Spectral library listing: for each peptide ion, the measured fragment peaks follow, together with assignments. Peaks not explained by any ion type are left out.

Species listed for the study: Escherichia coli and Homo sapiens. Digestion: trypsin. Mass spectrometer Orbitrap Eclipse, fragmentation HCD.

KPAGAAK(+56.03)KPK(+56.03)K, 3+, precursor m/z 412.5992
BEGIN PEAKS
129.102:100 = y1-H2O
130.086:16 = y1-NH3
147.112:20 = y1
169.097:29 = b4-NH3 2+
200.103:6 = int AGA
226.118:19 = int PAG
226.155:13 = b2
240.134:9 = b6-NH3 2+
297.155:12 = int PAGA
313.223:14 = y2-H2O
331.234:15 = y2
368.193:8 = int PAGAA
369.901:8 = y10 3+
384.224:10 = int GAAK(+56.03)
406.924:7 = precursor-NH3 3+
410.276:11 = y3-H2O
428.286:75 = y3
470.303:20 = y8 2+
479.262:8 = b6-NH3
496.287:8 = b6
505.822:18 = y9 2+
552.315:7 = int PAGAAK(+56.03)
554.348:30 = y10 2+
556.381:27 = y4
680.406:8 = b7
740.503:9 = y5
811.540:14 = y6
939.598:22 = y8
1010.633:15 = y9
END PEAKS
Assignment confidence: good, 90%

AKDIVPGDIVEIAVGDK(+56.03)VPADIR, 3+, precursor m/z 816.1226
BEGIN PEAKS
175.119:17 = y1
185.128:6 = int IA
200.139:6 = b2
201.123:7 = int DI-CO
229.118:8 = int DI
270.109:8 = int PGD
288.203:66 = y2
357.177:17 = int GDK(+56.03)
383.193:11 = int PGDI
428.251:8 = b4
456.246:7 = int VGDK(+56.03)
456.282:11 = int KDIV
482.261:13 = int PGDIV
499.324:6 = a5
527.319:35 = b5
563.317:6 = y10 2+
569.311:6 = b11 2+
571.320:100 = y5
611.303:22 = int PGDIVE
670.388:27 = y6
854.509:17 = y7
888.987:12 = b17 2+
909.503:11 = b9
969.534:19 = y8
1008.562:7 = b10
1026.556:88 = y9
1125.623:31 = y10
1137.613:30 = b11
1196.661:22 = y11
1250.688:10 = b12
1321.733:14 = b13
1420.800:10 = b14
END PEAKS
Assignment confidence: good, 90%

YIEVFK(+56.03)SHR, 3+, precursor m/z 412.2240
BEGIN PEAKS
86.096:18 = immonium L/I
102.055:3 = immonium E
110.071:7 = immonium H
120.081:24 = immonium F
136.076:100 = immonium Y
158.092:3 = y1-NH3
175.119:21 = y1
201.123:26 = int EV-CO
211.108:3 = int EV-H2O
215.139:9 = int IE-CO
225.098:3 = int SH
229.118:6 = int EV
243.134:10 = int IE
249.160:42 = a2
277.155:5 = b2
292.169:6 = y4 2+
295.152:2 = y2-NH3
312.178:10 = y2
332.197:3 = int FK(+56.03)
365.704:17 = y5 2+
382.184:4 = y3-NH3
399.210:39 = y3
415.238:6 = y6 2+
470.754:11 = y7-H2O 2+
479.760:4 = y7 2+
566.305:2 = y4-NH3
583.331:29 = y4
713.374:3 = y5-NH3
730.400:41 = y5
829.468:12 = y6
958.509:6 = y7
END PEAKS
Assignment confidence: good, 90%